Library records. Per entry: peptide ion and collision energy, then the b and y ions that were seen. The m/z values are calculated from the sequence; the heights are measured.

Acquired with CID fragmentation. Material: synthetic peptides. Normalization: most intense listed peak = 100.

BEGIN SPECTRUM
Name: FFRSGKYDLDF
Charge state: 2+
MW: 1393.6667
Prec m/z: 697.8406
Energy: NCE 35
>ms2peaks
615.301: 100 b10^2
557.788: 34 b9^2
624.306: 28 y10^2
501.246: 22 b8^2
723.394: 20 b6
1001.484: 18 b8
886.457: 11 b7
451.245: 9 b3
595.299: 6 b5
1114.568: 5 b9
281.113: 5 y2
443.732: 4 b7^2
944.436: 4 y8
1100.537: 3 y9
538.277: 3 b4
550.772: 2 y9^2
672.288: 2 y5
295.144: 2 b2
394.197: 2 y3
509.224: 1 y4
362.200: 1 b6^2
857.404: 1 y7
800.383: 1 y6
1229.595: 1 b10
1247.605: 1 y10
298.153: 1 b5^2
END SPECTRUM

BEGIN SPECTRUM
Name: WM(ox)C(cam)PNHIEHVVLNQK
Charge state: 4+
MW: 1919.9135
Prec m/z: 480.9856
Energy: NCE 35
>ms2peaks
578.952: 100 y14^3
529.940: 78 y13^3
611.250: 77 b9^2
502.298: 61 y4
601.367: 54 y5
660.784: 26 b10^2
540.314: 18 y9^2
440.859: 18 b10^3
350.721: 17 y6^2
714.391: 16 y12^2
608.844: 11 y10^2
407.836: 11 b9^3
389.214: 9 y3
406.231: 8 y10^3
473.881: 7 b11^3
334.122: 7 b2
700.435: 6 y6
301.187: 6 y5^2
421.657: 6 b6^2
710.318: 5 b11^2
419.251: 5 y7^2
494.153: 3 b3
823.882: 3 b13^2
549.590: 3 b13^3
542.721: 2 b8^2
444.246: 2 y11^3
511.576: 2 b12^3
766.860: 2 b12^2
705.248: 2 b5
483.772: 1 y8^2
275.171: 1 y2
794.407: 1 y13^2
1084.434: 1 b8
147.113: 1 y1
842.307: 1 b6
251.653: 1 y4^2
837.494: 1 y7
665.865: 1 y11^2
966.537: 1 y8
279.836: 1 y7^3
322.850: 1 y8^3
476.597: 1 y12^3
195.111: 1 y3^2
955.391: 1 b7
360.545: 1 y9^3
1221.493: 1 b9
1079.621: 1 y9
END SPECTRUM

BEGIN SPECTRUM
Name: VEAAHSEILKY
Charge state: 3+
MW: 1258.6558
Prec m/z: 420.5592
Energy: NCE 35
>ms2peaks
516.280: 100 y9^2
580.801: 25 y10^2
229.118: 15 b2
508.251: 6 b5
480.761: 4 y8^2
445.243: 4 y7^2
182.081: 2 y1
536.344: 2 y4
310.176: 1 y2
752.419: 1 y6
376.713: 1 y6^2
950.494: 1 b9
362.667: 1 b7^2
254.629: 1 b5^2
300.155: 1 b3
539.798: 1 b10^2
298.145: 1 b6^2
665.387: 1 y5
724.326: 1 b7
837.410: 1 b8
371.193: 1 b4
889.478: 1 y7
423.260: 1 y3
268.676: 1 y4^2
475.751: 1 b9^2
212.134: 1 y3^2
595.283: 1 b6
333.197: 1 y5^2
END SPECTRUM

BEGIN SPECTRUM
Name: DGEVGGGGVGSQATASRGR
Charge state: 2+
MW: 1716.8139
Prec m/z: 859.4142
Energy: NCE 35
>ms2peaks
801.901: 100 y18^2
708.869: 17 y16^2
630.824: 2 y14^2
659.335: 2 y15^2
773.390: 1 y17^2
1243.555: 1 b15
458.188: 1 b5
602.313: 1 y13^2
629.253: 1 b8
573.802: 1 y12^2
990.508: 1 y10
545.292: 1 y11^2
302.098: 1 b3
718.395: 1 y7
1486.688: 1 b17
728.321: 1 b9
1543.710: 1 b18
495.757: 1 y10^2
846.454: 1 y8
546.311: 1 y5
933.486: 1 y9
785.342: 1 b10
1071.470: 1 b13
647.358: 1 y6
475.274: 1 y4
1317.662: 1 y15
515.210: 1 b6
1089.576: 1 y11
1260.640: 1 y14
401.167: 1 b4
743.848: 1 b17^2
467.247: 1 y9^2
572.231: 1 b7
1000.433: 1 b12
1172.518: 1 b14
772.358: 1 b18^2
1146.597: 1 y12
388.242: 1 y3
872.374: 1 b11
1203.619: 1 y13
1330.587: 1 b16
1545.773: 1 y17
1416.730: 1 y16
END SPECTRUM

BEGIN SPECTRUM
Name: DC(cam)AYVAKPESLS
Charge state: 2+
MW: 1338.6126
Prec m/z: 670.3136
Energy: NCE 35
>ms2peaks
609.234: 100 b5
731.393: 74 y7
617.792: 70 b11^2
830.462: 59 y8
532.261: 43 y5
660.356: 42 y6
680.271: 40 b6
510.165: 32 b4
993.525: 27 y9
808.366: 23 b7
347.102: 19 b3
1121.493: 13 b10
1064.562: 13 y10
1034.461: 7 b9
561.250: 7 b10^2
276.065: 5 b2
612.800: 2 y11^2
219.134: 1 y2
306.166: 1 y3
1234.577: 1 b11
517.734: 1 b9^2
905.419: 1 b8
435.209: 1 y4
497.266: 1 y9^2
366.200: 1 y7^2
1224.593: 1 y11
453.213: 1 b8^2
END SPECTRUM

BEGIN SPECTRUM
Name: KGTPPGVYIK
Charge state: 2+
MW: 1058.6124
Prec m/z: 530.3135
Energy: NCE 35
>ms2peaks
522.329: 100 y4
773.456: 57 y7
931.525: 52 y9
913.514: 27 b9
800.430: 14 b8
874.503: 11 y8
676.403: 9 y6
457.261: 8 b9^2
637.367: 7 b7
287.171: 7 b3
423.260: 7 y3
387.231: 7 y7^2
186.124: 5 b2
260.197: 3 y2
437.755: 2 y8^2
579.350: 2 y5
400.719: 2 b8^2
466.266: 1 y9^2
338.705: 1 y6^2
384.224: 1 b4
481.277: 1 b5
241.142: 1 b5^2
538.298: 1 b6
319.187: 1 b7^2
290.179: 1 y5^2
END SPECTRUM

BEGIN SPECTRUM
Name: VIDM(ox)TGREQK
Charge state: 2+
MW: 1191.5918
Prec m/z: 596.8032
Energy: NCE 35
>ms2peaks
490.727: 100 y8^2
918.435: 74 b8
433.213: 65 y7^2
1046.494: 50 b9
547.269: 45 y9^2
980.447: 45 y8
560.315: 27 y4
275.171: 20 y2
718.384: 19 y6
617.337: 19 y5
523.750: 17 b9^2
328.187: 14 b3
789.392: 13 b7
213.160: 13 b2
865.420: 11 y7
475.222: 10 b4
404.214: 7 y3
633.291: 5 b6
395.200: 5 b7^2
309.172: 5 y5^2
1093.531: 2 y9
END SPECTRUM

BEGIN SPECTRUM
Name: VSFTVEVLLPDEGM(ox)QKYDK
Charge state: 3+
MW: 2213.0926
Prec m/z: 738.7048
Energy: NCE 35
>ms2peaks
840.911: 100 y14^2
670.314: 51 y11^2
890.445: 43 y15^2
940.969: 41 y16^2
613.772: 25 y10^2
1058.019: 25 y18^2
726.856: 24 y12^2
776.390: 23 y13^2
534.292: 7 b5
875.487: 7 b8
507.732: 5 y8^2
663.335: 5 b6
435.224: 4 b4
988.571: 4 b9
762.403: 2 b7
828.392: 2 y6
976.987: 2 b17^2
565.245: 2 y9^2
1226.536: 1 y10
885.413: 1 y7
425.203: 1 y3
1034.501: 1 b18^2
443.210: 1 y7^2
334.176: 1 b3
277.153: 1 y4^2
1129.483: 1 y9
262.140: 1 y2
1085.624: 1 b10
1339.620: 1 y11
1200.651: 1 b11
341.182: 1 y5^2
213.105: 1 y3^2
END SPECTRUM

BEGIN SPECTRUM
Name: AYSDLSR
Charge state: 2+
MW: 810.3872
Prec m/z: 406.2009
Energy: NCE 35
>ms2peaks
577.294: 100 y5
235.108: 32 b2
490.262: 8 y4
375.235: 5 y3
322.140: 4 b3
262.151: 4 y2
370.682: 3 y6^2
550.251: 2 b5
437.167: 2 b4
740.357: 1 y6
175.119: 1 y1
637.283: 1 b6
289.151: 1 y5^2
END SPECTRUM

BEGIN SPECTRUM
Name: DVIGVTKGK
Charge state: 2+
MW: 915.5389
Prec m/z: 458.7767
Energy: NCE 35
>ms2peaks
589.367: 100 y6
351.729: 67 y7^2
702.451: 67 y7
215.103: 42 b2
433.277: 23 y4
401.263: 13 y8^2
532.345: 13 y5
385.208: 10 b4
328.187: 10 b3
484.277: 4 b5
204.134: 3 y2
332.229: 3 y3
585.324: 2 b6
357.213: 2 b7^2
770.441: 2 b8
147.113: 1 y1
295.187: 1 y6^2
713.419: 1 b7
217.142: 1 y4^2
266.676: 1 y5^2
801.519: 1 y8
END SPECTRUM

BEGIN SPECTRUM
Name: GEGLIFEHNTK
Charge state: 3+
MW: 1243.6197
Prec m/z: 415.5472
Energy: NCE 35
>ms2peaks
529.785: 100 y9^2
499.241: 17 b9^2
499.262: 17 y4
444.732: 13 y7^2
187.071: 7 b2
388.190: 4 y6^2
501.274: 3 y8^2
357.177: 1 b4
549.764: 1 b10^2
244.093: 1 b3
775.373: 1 y6
362.203: 1 y3
470.261: 1 b5
248.160: 1 y2
628.305: 1 y5
250.135: 1 y4^2
314.656: 1 y5^2
442.219: 1 b8^2
147.113: 1 y1
617.329: 1 b6
888.457: 1 y7
746.372: 1 b7
END SPECTRUM

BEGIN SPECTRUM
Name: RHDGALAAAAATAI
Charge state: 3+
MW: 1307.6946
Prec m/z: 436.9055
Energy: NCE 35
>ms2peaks
589.307: 100 b13^2
503.265: 9 b11^2
132.102: 5 y1
396.709: 5 b8^2
203.139: 5 y2
325.672: 3 b6^2
304.187: 2 y3
659.372: 2 y8
588.335: 1 y7
537.253: 1 b5
375.224: 1 y4
517.298: 1 y6
409.194: 1 b3
446.261: 1 y5
650.337: 1 b6
269.130: 1 b5^2
721.374: 1 b7
233.611: 1 b4^2
576.804: 1 y13^2
792.411: 1 b8
205.101: 1 b3^2
934.485: 1 b10
466.216: 1 b4
863.448: 1 b9
772.456: 1 y9
1005.522: 1 b11
END SPECTRUM